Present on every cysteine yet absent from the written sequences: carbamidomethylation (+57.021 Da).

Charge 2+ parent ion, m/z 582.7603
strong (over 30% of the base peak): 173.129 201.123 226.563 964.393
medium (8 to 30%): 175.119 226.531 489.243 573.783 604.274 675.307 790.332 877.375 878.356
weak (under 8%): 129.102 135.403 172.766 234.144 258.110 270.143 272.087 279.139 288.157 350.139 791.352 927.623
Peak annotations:
* 173.129 = a2+
* 175.119 = y1+
* 201.123 = b2+
* 270.143 = b3-H2O+
* 288.157 = b3+
* 489.243 = y4+
* 604.274 = y5+
* 675.307 = y6+
* 790.332 = b8+
* 877.375 = y8+
* 964.393 = y9+
Peptide call: SLSSDADNAER (0.99)
Precursor error: +0.5 ppm
Intensity explained: 66%
Backbone bonds with an ion: 7 of 10
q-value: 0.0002
From protein: Eisosome component PIL1-domain-containing protein (FOMPIDRAFT_153426, S8FIM6)
Observed mass: 1163.506 Da
Order not shown by the fragments: S1-L2, S4-D5, A9-E10

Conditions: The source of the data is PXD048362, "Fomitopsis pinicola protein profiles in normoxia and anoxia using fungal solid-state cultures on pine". The sample is from Fomitopsis pinicola. The protein sample was treated with trypsin for digestion. MS instrument: Orbitrap Exploris 480.